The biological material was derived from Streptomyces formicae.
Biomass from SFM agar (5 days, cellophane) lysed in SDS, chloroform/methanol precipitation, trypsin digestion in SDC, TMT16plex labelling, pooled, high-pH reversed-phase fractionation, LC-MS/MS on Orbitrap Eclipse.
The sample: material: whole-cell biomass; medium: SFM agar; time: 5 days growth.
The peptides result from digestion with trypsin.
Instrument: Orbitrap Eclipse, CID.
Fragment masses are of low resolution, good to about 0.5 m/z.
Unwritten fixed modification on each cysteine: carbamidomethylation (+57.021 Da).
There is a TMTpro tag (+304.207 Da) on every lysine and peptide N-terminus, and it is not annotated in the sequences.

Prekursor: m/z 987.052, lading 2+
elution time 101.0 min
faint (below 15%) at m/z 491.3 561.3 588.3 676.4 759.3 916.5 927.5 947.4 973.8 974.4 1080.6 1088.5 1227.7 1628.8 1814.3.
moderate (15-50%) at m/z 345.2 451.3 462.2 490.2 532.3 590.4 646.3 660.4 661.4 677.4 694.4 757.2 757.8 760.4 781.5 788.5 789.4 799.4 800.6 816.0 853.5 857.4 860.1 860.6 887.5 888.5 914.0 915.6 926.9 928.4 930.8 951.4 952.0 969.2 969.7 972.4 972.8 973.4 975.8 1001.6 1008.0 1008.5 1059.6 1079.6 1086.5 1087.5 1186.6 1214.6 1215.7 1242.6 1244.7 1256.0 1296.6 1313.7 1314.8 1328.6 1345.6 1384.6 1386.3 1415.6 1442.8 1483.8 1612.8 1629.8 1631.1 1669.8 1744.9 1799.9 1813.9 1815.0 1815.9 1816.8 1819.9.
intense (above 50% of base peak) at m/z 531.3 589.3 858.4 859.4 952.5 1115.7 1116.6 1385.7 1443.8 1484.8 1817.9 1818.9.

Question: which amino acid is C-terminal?
Arginine, i.e. R.

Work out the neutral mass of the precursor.
M = (m/z − 1.00728) × 2 = 1972.089 Da.

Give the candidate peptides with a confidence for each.
GGAVAQVLDVLDADAVR
Confidence in the match: 0.99

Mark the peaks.
345.2: y3 | 462.2: a3 | 490.2: b3 | 491.3: b3+i | 531.3: y5 | 532.3: y5+i | 561.3: a4 | 589.3: b4 | 590.4: b4+i | 646.3: y6 | 660.4: b5 | 661.4: b5+i | 759.3: y7 | 760.4: a6 | 788.5: b6 | 789.4: b6+i | 858.4: y8 | 887.5: b7 | 973.4: y9 | 1086.5: y10 | 1115.7: b9 | 1214.6: b10 | 1313.7: y12 | 1384.6: y13 | 1442.8: b12 | 1483.8: y14 | 1628.8: b14

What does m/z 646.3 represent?
m/z 646.3 is due to y6, that is, the last 6 residues (DADAVR), charge 1+.

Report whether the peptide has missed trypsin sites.
There are none.